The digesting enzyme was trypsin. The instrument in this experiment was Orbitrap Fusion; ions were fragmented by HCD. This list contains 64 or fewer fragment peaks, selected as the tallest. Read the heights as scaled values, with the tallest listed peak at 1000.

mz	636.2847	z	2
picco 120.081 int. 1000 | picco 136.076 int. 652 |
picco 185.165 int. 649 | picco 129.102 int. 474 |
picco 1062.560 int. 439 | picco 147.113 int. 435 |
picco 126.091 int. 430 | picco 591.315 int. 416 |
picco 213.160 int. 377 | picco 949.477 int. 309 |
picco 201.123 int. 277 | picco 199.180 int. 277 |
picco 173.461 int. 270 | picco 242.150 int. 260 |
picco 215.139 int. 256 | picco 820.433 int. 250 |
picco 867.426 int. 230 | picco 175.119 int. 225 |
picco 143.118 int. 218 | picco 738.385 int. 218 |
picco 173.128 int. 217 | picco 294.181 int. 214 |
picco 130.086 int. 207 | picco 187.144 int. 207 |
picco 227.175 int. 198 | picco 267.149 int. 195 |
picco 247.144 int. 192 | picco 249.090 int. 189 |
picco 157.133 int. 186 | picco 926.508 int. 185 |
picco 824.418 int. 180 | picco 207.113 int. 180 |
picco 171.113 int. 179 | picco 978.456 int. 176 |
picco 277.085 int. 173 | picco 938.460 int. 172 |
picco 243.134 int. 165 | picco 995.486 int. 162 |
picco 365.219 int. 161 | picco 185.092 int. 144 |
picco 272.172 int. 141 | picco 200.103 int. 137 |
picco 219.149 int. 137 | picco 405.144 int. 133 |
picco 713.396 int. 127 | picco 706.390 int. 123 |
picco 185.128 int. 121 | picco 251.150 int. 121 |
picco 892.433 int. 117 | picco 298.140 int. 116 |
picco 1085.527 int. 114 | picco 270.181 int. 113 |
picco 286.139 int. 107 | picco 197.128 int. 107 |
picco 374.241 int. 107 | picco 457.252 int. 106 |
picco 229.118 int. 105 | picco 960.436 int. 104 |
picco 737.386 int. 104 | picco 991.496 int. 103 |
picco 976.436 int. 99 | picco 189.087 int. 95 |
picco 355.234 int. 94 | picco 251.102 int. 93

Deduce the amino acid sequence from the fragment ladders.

For precursor m/z 636.2847 and charge 2+: neutral mass 1270.555 Da.

Stepping through the y ions from the C-terminus, beginning from water plus a proton (19.018):
y1 147.113: +128.095 = K
y2 294.181: +147.068 = F
y3 365.219: +71.038 = A
y5 591.315: +226.096 = tentatively E + P, order unknown
y6 738.385: +147.070 = F
y7 867.426: +129.041 = E
y8 995.486: +128.060 = Q
Delta mass, final y ion to intact peptide (MH+): 276.08 = tentatively E + M(+15.99), order unknown

In the b series, reading runs from the N-terminus and begins at a proton (1.007):
b2 277.085: +276.078 = tentatively E + M(+15.99), order unknown
b3 405.144: +128.059 = Q

Putting the steps together: {276.078}QEF{226.096}AFK. This is not a full sequence.

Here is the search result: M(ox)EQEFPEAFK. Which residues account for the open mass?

276.078 = M(ox)E (calculated 276.078)
226.096 = PE (calculated 226.095)
The peptide's calculated mass is 1270.554 Da.

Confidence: almost certain, 99%
Fragment annotation:
ion	m/z
y1 +K	147.11
y2 +F	294.18
y3 +A	365.22
y5 +PE	591.32
y6 +F	738.39
y7 +E	867.43
y8 +Q	995.49
b2 +M(ox)E	277.09
b3 +Q	405.14
y1-H2O	129.10
y1-NH3	130.09
y8-NH3	978.46
a2	249.09
PEA internal	298.14
immonium F	120.08